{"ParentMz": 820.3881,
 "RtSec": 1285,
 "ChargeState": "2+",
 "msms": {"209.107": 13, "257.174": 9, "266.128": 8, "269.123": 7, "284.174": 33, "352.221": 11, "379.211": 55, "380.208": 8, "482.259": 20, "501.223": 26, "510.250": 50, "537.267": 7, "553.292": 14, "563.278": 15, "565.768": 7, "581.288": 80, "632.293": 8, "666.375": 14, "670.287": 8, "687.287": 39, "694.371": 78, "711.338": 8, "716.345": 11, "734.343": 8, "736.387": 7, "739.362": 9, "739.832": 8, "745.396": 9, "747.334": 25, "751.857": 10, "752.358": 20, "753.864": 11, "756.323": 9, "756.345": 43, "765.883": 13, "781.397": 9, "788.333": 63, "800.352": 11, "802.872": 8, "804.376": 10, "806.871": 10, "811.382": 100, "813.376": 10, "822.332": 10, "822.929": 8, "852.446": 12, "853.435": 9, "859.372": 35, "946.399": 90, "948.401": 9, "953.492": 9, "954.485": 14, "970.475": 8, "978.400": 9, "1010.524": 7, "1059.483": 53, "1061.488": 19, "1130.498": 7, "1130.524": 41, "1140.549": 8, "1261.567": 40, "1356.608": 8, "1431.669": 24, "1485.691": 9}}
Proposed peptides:
1. HAGLMAISATGEGC[Carbamidomethyl]HK - 0.50
2. HAGLMALSATGEGC[Carbamidomethyl]HK - 0.50
I/L variants: identical fragment masses.
Explained peaks (first sequence): 284.174 y(2), 501.223 y(4), 687.287 y(6), 788.333 y(7), 859.372 y(8), 946.399 y(9), 1059.483 y(10), 1130.524 y(11), 565.768 y(11)++, 1261.567 y(12), 1431.669 y(14), 716.345 y(14)++, 751.857 y(15)++, 209.107 b(2), 266.128 b(3), 379.211 b(4), 510.250 b(5), 581.288 b(6), 694.371 b(7), 781.397 b(8), 852.446 b(9), 953.492 b(10), 1010.524 b(11), 1356.608 b(14), 747.334 b(15)++, 1485.691 y(15)-NH3, 563.278 b(6)-H2O, 553.292 a(6), 666.375 a(7), 811.382 prec-H2O++

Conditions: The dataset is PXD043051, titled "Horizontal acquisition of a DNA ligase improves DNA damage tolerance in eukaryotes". The sample analysed here came from Adineta vaga. Sample conditions: material: whole animal soluble protein extract. Protease for the digest: trypsin. Data were collected on timsTOF Pro.